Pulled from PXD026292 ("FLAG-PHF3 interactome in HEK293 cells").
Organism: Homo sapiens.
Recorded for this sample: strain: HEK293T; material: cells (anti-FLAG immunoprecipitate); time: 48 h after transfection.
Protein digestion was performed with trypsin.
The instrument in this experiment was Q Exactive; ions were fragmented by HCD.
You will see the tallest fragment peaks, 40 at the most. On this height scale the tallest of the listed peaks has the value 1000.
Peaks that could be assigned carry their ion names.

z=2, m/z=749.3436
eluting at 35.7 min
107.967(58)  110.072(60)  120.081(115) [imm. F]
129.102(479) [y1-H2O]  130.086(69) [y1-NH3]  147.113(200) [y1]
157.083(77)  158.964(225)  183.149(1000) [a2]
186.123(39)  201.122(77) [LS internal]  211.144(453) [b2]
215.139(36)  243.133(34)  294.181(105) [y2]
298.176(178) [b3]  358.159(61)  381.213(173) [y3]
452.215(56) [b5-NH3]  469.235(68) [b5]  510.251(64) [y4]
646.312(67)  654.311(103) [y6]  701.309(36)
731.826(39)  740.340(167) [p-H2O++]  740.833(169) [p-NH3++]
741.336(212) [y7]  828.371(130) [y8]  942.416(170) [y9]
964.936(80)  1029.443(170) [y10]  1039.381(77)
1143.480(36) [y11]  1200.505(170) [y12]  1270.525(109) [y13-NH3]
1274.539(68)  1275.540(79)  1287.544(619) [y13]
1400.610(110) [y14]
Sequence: PLSGNSNSSGSESFK (99%)
Precursor error: -1.1 ppm
Intensity explained: 83%
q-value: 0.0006
Organism: Homo sapiens
Precursor neutral mass: 1496.673 Da